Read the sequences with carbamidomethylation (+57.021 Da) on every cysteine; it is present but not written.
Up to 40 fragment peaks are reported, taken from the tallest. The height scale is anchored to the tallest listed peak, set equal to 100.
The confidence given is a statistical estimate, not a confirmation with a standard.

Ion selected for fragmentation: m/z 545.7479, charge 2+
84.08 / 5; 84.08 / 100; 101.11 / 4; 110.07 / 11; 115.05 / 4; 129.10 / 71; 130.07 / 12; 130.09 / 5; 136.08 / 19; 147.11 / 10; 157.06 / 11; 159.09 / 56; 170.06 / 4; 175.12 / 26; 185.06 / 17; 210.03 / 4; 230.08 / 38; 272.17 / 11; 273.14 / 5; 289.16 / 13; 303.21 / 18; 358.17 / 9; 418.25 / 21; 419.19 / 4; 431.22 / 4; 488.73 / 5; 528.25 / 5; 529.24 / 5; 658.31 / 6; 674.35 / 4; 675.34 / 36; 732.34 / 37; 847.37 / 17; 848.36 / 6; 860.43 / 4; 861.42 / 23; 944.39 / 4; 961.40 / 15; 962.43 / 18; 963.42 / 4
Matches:
1. NN[+0.9840]WQEN[+0.9840]RK (prob. 0.90)
2. N[+0.9840]NWQEN[+0.9840]RK (prob. 0.05)
Localization is not certain.
Modified residues: deamidation on N2 and deamidation on N6
Formula: C45H67N15O17
Error: -2.5 ppm
What each peak is (top candidate): 147.11 (y1) | 303.21 (y2) | 675.34 (y5) | 861.42 (y6) | 431.22 (y6++) | 488.73 (y7++) | 230.08 (b2) | 944.39 (b7) | 129.10 (y1-H2O) | 130.09 (y1-NH3) | 658.31 (y5-NH3) | 529.24 (internal QEN[+0.9840]R) | 84.08 (immonium K-NH3) | 101.11 (immonium K) | 159.09 (immonium W)

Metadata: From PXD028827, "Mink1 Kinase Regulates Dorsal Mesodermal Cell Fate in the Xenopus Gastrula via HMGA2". This one is from Xenopus tropicalis. Sample details: material: whole embryo lysate, soluble fraction; genotype: wild type; treatment: uninjected control; time: stage 10. Run on LTQ Orbitrap Elite.